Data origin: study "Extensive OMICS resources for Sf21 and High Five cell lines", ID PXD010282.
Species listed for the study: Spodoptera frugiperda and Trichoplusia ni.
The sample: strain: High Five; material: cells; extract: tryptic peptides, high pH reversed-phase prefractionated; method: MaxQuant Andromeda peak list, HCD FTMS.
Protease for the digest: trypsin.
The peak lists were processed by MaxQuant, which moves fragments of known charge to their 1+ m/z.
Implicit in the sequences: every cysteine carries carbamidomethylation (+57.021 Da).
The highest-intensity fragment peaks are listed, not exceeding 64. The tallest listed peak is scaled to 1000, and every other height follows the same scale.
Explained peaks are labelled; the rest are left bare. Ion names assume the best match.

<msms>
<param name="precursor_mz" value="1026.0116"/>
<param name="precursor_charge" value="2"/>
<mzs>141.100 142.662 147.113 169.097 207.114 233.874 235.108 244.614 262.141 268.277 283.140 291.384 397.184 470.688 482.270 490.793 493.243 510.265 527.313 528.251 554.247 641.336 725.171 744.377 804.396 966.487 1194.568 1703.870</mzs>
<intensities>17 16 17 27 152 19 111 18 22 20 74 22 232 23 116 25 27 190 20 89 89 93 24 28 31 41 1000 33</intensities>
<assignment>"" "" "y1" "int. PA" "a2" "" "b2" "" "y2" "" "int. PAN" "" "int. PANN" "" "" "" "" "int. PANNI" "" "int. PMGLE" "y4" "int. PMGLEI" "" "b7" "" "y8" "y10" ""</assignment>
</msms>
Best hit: SFIPANNIPMGLEIYEDK (90%)
Modifications: none; Elemental formula: C93H143N21O29S; Monoisotopic mass: 2050.0081 Da; Precursor mass error: +0.3 ppm; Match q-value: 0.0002; Protein match: Protein yellow (LOC113498622, A0A7E5W1J7); Protein's organism: Trichoplusia ni; Measured neutral mass: 2050.009 Da; Residues the ladder does not order: S1-F2, I3-N7, P9-M10, G11-I14, Y15-E16